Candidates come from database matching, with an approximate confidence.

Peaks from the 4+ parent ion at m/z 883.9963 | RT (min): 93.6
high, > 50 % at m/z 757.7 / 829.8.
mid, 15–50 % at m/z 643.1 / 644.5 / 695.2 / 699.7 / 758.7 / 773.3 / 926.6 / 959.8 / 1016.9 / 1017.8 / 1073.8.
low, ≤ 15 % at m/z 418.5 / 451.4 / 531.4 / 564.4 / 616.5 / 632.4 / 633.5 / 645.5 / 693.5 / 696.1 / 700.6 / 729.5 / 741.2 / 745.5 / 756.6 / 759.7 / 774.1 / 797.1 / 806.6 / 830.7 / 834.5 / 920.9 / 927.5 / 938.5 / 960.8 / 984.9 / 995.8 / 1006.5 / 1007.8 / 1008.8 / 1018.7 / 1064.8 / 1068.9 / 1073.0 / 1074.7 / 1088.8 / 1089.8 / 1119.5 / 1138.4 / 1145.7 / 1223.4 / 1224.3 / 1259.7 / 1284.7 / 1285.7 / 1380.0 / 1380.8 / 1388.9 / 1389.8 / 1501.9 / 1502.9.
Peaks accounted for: 451.4: y1 | 564.4: y2 | 693.5: y3 | 806.6: y4 | 1284.7: y8 | 643.1: y8^2 | 699.7: y9^2 | 773.3: y10^2 | 829.8: y11^2 | 959.8: y13^2 | 1016.9: y14^2 | 1073.0: y15^2 | 1223.4: y18^2 | 418.5: b1 | 531.4: b2 | 644.5: b3 | 757.7: b4 | 1088.8: b7 | 1145.7: b8 | 1259.7: b9 | 695.2: b10^2 | 938.5: b14^2 | 1068.9: b16^2 | 616.5: a3 | 1388.9: b10 or y21^2 | 645.5: b3 iso1 | 758.7: b4 iso1 | 1089.8: b7 iso1 | 1285.7: y8 iso1
Rank 1: [+304.2054]-ILLLPYAGNELNM[+15.9949]IIM[+15.9949]LPDEHIELK[+304.2054], probability 99%
Mass error: +0.4 ppm
Explained intensity: 68%
Bonds covered: 18 of 24
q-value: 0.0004
Measured neutral mass: 3531.956 Da
Residues the ladder does not order: P5-A7, M13-I14, P18-H21

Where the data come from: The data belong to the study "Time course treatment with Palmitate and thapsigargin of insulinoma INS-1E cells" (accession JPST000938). The sample was obtained from Rattus rattus. Sample details: material: INS-1E insulinoma cells; strain: INS-1E. Digest: trypsin. The peptide ions were fragmented by CID; the mass spectrometer was LTQ Orbitrap Velos. Fragments were measured at unit resolution, so match them within 0.5 m/z.